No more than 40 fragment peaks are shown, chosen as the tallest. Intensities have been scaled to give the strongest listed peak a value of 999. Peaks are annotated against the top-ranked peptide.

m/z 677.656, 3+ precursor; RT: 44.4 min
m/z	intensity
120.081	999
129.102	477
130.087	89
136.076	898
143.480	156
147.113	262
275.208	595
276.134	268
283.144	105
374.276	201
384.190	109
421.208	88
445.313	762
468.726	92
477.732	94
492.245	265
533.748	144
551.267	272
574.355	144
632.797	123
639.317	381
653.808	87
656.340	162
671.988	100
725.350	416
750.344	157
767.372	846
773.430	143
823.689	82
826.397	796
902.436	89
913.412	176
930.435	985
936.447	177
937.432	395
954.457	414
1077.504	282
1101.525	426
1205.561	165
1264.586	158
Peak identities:
147.113,y1
275.208,y2
374.276,y3
445.313,y4
574.355,y5
725.350,y6
826.397,y7
954.457,y8
477.732,y8++
1101.525,y9
551.267,y9++
1264.586,y10
632.797,y10++
421.208,b3
492.245,b4
639.317,b5
767.372,b6
384.190,b6++
930.435,b7
1077.504,b8
1205.561,b9
653.808,b10++
129.102,y1-H2O
130.087,y1-NH3
936.447,y8-H2O
937.432,y8-NH3
468.726,y8-H2O++
750.344,b6-NH3
913.412,b7-NH3
902.436,a7
276.134,int. FQ
120.081,F immonium
136.076,Y immonium
Candidate sequences:
1. KYEAFQYFQTC(triox)EAVKK | 0.90
PTMs: trioxidation on C11
Calculated mass: 2029.9455 Da
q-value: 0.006
Protein match: Mitotic chromosome and X-chromosome-associated protein mix-1 (mix-1, Q09591)
Order not fixed by the main ion series: K1-E3

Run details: Derived from Caenorhabditis elegans. Recombinant proteins cross-linked with 0.5 mM BS3, cross-linked bands excised from SDS-PAGE, in-gel trypsin digest; Vanquish Neo with 50 cm µPAC Neo column, 60 min gradient; Orbitrap Ascend DDA, stepped HCD. Recorded for this sample: treatment: BS3 cross-linking; dose: 0.5 mM BS3; extract: in-gel trypsin digest of cross-linked bands. Protein digestion was performed with trypsin. The mass spectrometer was Orbitrap Ascend.